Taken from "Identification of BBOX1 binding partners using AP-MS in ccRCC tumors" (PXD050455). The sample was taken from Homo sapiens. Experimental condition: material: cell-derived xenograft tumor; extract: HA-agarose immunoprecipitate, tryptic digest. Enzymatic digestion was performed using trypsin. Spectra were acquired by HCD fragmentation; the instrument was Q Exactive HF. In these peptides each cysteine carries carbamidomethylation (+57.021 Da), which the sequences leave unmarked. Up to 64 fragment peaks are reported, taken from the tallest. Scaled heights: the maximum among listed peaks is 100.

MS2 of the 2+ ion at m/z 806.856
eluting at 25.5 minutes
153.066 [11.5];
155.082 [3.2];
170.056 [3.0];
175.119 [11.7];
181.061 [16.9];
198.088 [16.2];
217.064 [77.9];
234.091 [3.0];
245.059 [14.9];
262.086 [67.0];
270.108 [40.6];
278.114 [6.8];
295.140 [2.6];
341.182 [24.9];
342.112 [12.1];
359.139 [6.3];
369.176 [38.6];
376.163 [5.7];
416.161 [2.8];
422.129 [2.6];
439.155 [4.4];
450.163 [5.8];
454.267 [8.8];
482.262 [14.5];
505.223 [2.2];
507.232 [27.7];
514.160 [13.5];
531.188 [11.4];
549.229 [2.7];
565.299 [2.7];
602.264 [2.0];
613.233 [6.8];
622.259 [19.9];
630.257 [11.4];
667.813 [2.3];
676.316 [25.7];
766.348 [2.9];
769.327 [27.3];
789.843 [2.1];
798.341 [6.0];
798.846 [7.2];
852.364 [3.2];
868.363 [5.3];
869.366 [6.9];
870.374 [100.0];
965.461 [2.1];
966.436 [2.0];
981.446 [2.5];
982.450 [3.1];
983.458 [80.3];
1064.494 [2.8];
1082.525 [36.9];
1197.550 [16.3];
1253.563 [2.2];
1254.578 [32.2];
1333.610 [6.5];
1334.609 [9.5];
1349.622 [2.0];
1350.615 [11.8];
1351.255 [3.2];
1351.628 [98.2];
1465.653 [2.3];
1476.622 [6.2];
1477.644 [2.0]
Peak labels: {"PG internal": 155.082, "y1": 175.119, "b2-CH4SO": 198.088, "a2": 234.091, "b2-NH3": 245.059, "b2": 262.086, "PGD internal": 270.108, "b3-CH4SO": 295.140, "b3-NH3": 342.112, "b3": 359.139, "PGDV internal": 369.176, "y2-NH3": 376.163, "b4": 416.161, "PGDVI internal": 482.262, "y3": 507.232, "b5-NH3": 514.160, "b5": 531.188, "a6": 602.264, "b6-NH3": 613.233, "y4": 622.259, "b6": 630.257, "y11^2": 676.316, "y5": 769.327, "prec-NH3^2": 798.341, "prec-NH3^2 iso1": 798.846, "y6-H2O": 852.364, "y6": 870.374, "y7-NH3": 966.436, "y7": 983.458, "y8": 1082.525, "y9": 1197.550, "y10": 1254.578, "y11-H2O": 1333.610, "y11-NH3": 1334.609, "y11": 1351.628}
Call: M[+15.9949]NPGDVITFDNW[+31.9898]R, probability 90%
Modified residues: oxidation on M1 and dioxidation on W12; Calculated monoisotopic mass: 1611.6988 Da; Cleavages seen: 10 of 12; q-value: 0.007; Protein match: Gamma-butyrobetaine dioxygenase (BBOX1, O75936); Position in protein: 332-344; Organism: Homo sapiens; Order not shown by the fragments: M1-N2, N11-W12